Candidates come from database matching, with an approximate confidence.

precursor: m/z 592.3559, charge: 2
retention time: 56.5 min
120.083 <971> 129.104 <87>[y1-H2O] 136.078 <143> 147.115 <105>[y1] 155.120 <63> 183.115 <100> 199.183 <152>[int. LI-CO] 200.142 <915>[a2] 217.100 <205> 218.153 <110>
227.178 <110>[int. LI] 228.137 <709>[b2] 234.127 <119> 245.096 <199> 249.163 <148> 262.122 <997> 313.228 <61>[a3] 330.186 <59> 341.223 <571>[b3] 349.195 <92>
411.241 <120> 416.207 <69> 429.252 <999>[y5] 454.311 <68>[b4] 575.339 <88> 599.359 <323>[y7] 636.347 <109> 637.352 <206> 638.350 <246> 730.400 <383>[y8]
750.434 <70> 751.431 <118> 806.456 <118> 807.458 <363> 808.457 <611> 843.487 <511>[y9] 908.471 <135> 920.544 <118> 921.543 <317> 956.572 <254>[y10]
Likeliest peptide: NLILMGLPGAGK (99%)
Modifications: none | Molecular formula: C53H94N14O14S | Precursor mass error: +15.0 ppm | Explained intensity: 47% | Cleavages seen: 6 of 11

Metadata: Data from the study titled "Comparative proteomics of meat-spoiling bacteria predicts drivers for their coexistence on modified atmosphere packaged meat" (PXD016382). The sample: material: bacterial cells; medium: meat simulation medium; time: exponential growth phase. The protein sample was treated with trypsin for digestion. Measured on Q Exactive HF-X (HCD).